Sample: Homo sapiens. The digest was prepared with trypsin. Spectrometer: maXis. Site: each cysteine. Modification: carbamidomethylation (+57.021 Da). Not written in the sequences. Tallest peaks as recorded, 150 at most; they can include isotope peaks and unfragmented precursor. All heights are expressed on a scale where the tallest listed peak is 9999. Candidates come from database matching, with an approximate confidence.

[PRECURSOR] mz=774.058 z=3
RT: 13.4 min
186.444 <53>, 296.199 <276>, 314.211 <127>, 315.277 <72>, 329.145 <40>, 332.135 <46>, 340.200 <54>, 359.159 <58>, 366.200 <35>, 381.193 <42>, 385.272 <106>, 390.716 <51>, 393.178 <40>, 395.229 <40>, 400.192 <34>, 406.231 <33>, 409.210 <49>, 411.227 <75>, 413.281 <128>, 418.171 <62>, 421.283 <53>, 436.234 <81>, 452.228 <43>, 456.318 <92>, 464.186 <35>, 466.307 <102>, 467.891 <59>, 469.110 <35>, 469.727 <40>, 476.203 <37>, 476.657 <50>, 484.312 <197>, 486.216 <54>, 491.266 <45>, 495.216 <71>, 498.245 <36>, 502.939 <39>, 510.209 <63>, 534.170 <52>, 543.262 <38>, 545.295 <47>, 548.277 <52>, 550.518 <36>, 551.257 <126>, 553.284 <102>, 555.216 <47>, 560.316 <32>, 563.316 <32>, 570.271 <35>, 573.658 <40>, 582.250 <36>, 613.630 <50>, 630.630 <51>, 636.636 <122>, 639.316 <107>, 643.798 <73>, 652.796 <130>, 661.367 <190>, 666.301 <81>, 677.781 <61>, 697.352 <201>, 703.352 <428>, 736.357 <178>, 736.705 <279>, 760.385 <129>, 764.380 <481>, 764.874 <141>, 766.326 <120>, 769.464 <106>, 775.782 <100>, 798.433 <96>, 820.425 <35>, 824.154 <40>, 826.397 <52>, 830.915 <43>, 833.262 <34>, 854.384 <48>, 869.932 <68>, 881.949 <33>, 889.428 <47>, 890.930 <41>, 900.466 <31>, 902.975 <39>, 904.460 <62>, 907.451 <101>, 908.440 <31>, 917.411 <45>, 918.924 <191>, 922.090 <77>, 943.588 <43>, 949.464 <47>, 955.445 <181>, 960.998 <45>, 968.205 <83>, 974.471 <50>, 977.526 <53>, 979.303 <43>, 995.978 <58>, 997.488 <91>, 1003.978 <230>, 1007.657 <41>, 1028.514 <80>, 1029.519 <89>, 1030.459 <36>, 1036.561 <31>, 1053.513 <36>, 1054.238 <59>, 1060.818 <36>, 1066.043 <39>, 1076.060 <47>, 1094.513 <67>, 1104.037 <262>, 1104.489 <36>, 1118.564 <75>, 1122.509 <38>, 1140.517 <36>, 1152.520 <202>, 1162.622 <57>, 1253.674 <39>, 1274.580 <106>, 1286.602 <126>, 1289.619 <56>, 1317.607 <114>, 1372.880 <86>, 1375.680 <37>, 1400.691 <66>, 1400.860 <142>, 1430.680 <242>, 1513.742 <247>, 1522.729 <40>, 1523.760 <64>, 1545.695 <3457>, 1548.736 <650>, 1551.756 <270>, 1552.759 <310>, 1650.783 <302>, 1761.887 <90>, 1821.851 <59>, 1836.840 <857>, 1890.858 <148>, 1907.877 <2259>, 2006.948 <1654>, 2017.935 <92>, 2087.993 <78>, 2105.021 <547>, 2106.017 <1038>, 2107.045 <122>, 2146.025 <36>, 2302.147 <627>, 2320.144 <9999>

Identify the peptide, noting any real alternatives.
{"ITVVAGEHNIEETEHTEQKR": 0.99}

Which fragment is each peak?
m/z 296.199: b3-H2O
m/z 314.211: b3
m/z 390.716: y6-H2O(2+)
m/z 413.281: b4
m/z 456.318: a5
m/z 466.307: b5-H2O
m/z 484.312: b5
m/z 486.216: internal NIEE
m/z 560.316: y4
m/z 570.271: y9-H2O(2+)
m/z 643.798: y10(2+)
m/z 661.367: y5
m/z 697.352: b13(2+)
m/z 736.357: y19(3+)
m/z 798.433: y6
m/z 904.460: b9-NH3
m/z 918.924: y15(2+)
m/z 1003.978: y17(2+)
m/z 1028.514: y8
m/z 1029.519: y8+i
m/z 1053.513: y18(2+)
m/z 1104.037: y19(2+)
m/z 1140.517: y9-NH3
m/z 1286.602: y10
m/z 1375.680: b13-H2O
m/z 1513.742: y12
m/z 1522.729: b14
m/z 1650.783: y13
m/z 1836.840: y15
m/z 1890.858: y16-NH3
m/z 1907.877: y16
m/z 2006.948: y17
m/z 2017.935: b18
m/z 2087.993: y18-H2O
m/z 2106.017: y18
m/z 2146.025: b19
m/z 2320.144: precursor